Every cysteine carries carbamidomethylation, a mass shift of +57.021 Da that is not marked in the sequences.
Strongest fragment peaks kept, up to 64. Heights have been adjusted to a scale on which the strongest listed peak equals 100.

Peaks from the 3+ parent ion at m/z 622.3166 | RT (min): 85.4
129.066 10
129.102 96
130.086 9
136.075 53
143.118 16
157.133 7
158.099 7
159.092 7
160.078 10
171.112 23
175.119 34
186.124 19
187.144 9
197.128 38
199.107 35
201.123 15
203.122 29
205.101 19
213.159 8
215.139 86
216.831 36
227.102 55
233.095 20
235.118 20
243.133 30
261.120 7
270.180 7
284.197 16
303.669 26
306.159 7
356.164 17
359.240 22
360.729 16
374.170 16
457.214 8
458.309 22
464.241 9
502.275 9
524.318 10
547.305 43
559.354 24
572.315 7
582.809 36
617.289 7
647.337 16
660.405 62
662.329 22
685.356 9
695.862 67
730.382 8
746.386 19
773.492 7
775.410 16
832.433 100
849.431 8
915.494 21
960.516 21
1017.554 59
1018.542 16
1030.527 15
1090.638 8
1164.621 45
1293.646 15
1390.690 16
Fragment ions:
* 143.118 = int GL-CO
* 171.112 = int GL
* 175.119 = y1
* 186.124 = int GK
* 199.107 = int TP
* 205.101 = int MT-CO
* 215.139 = a2
* 227.102 = int PE
* 233.095 = int MT
* 243.133 = b2
* 306.159 = y2
* 356.164 = b3-H2O
* 374.170 = b3
* 457.214 = b4-H2O
* 547.305 = y4
* 582.809 = y10^2+
* 647.337 = y11^2+
* 662.329 = y5
* 695.862 = y12^2+
* 746.386 = y13^2+
* 775.410 = y6
* 832.433 = y7
* 960.516 = y8
* 1017.554 = y9
* 1164.621 = y10
* 1293.646 = y11
* 1390.690 = y12
Peptide call: EIMTPEFGKGLDQIMR (99%)
Calculated monoisotopic mass: 1863.9223 Da
Share of listed intensity explained: 56%
Bonds covered: 13 of 15
Neutral mass: 1863.928 Da
Residues whose order the peaks leave open: E1-I2, Q13-I14

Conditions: The sample is from Streptococcus mutans serotype C. Conditions of this sample: material: cytoplasmic membrane; medium: Terleckyj defined medium; genotype: wild type. Peptides were generated by digestion with trypsin. The data come from Q Exactive HF.